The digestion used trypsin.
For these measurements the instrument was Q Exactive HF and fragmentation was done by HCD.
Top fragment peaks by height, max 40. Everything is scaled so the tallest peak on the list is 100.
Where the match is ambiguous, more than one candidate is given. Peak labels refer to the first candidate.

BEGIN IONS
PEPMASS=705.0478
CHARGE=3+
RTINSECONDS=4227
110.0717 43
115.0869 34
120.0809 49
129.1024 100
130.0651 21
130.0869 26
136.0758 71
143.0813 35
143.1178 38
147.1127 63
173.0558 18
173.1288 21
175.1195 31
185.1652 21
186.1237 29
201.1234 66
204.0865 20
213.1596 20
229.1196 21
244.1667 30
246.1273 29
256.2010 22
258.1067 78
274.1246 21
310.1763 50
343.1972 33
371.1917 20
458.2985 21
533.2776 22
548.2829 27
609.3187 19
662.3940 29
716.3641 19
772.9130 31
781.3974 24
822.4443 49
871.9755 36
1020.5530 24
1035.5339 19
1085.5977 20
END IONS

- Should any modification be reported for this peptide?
  The answer is no.

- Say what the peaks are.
  - 147.1127: y(1) +K
- 310.1763: y(2) +Y
- 609.3187: y(5) +EAV
- 716.3641: y(12)++
- 772.9130: y(13)++ +L
- 822.4443: y(14)++ +V
- 871.9755: y(15)++ +V
- 143.0813: b(2) +AA
- 258.1067: b(3) +D
- 371.1917: b(4) +I
- 129.1024: y(1)-H2O
- 130.0869: y(1)-NH3
- 115.0869: a(2)
- 343.1972: a(4)
- 185.1652: internal IV-CO
- 201.1234: internal DI-CO
- 213.1596: internal IV
- 229.1196: internal DI
- 110.0717: immonium H
- 136.0758: immonium Y

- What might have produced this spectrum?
  AADIVVLVDTHKQNEAVYK
Confidence: almost certain, 99%
Other possibilities: none in contention

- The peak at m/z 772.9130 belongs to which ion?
  The ion at m/z 772.9130 is y(13)++, corresponding to the last 13 residues (LVDTHKQNEAVYK), charge 2+.

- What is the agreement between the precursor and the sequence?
  The expected m/z is 705.0478, making the error 0.0 ppm.

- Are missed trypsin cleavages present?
  Cleavage was missed after K12, for a total of 1.